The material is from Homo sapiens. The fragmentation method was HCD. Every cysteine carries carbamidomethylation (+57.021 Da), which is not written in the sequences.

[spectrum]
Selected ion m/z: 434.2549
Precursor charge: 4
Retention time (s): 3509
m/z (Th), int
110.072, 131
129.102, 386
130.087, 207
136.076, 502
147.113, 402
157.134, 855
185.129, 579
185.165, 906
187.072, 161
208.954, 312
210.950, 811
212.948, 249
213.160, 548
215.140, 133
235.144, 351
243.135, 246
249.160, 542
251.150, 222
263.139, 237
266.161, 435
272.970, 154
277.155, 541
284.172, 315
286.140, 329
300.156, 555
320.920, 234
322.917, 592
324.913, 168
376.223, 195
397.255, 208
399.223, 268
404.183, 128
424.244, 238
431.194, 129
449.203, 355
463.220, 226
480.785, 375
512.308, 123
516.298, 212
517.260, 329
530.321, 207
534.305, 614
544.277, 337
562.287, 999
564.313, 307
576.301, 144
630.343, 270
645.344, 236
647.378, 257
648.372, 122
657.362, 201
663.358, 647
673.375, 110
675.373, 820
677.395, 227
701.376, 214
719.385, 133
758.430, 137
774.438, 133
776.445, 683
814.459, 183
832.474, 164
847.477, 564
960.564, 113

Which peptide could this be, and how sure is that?
IYVGEIVLALEHLHK (firm, 99%)

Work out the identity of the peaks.
110.07 → immonium H
129.10 → y1-H2O
130.09 → y1-NH3
136.08 → immonium Y
147.11 → y1
157.13 → internal LA-CO
185.13 → internal LA
185.17 → internal IV-CO
187.07 → internal GE
213.16 → internal IV
215.14 → internal EI-CO
235.14 → internal YV-CO
243.14 → internal EI
249.16 → a2
251.15 → internal HL
263.14 → internal YV
266.16 → y2-H2O
277.16 → b2
284.17 → y2
286.14 → internal VGE
300.16 → internal GEI
376.22 → b3
397.26 → y3
399.22 → internal VGEI
424.24 → y7++
449.20 → internal YVGE
480.79 → y8++
530.32 → y9++
544.28 → b5-H2O
562.29 → b5
645.34 → y5-H2O
647.38 → a6
657.36 → b6-H2O
663.36 → y5
675.37 → b6
758.43 → y6-H2O
774.44 → b7
776.45 → y6
847.48 → y7
960.56 → y8

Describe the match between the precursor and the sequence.
That is an error of +1.7 ppm, since the calculated m/z is 434.2542.

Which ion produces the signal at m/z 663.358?
The peak at m/z 663.358 is assigned to y5, which represents the last 5 residues (EHLHK), charge 1+.

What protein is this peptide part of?
Ribosomal protein S6 kinase alpha-5 (RPS6KA5, O75582), residues 156 to 170.

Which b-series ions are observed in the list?
b2, b3, b5, b6 and b7.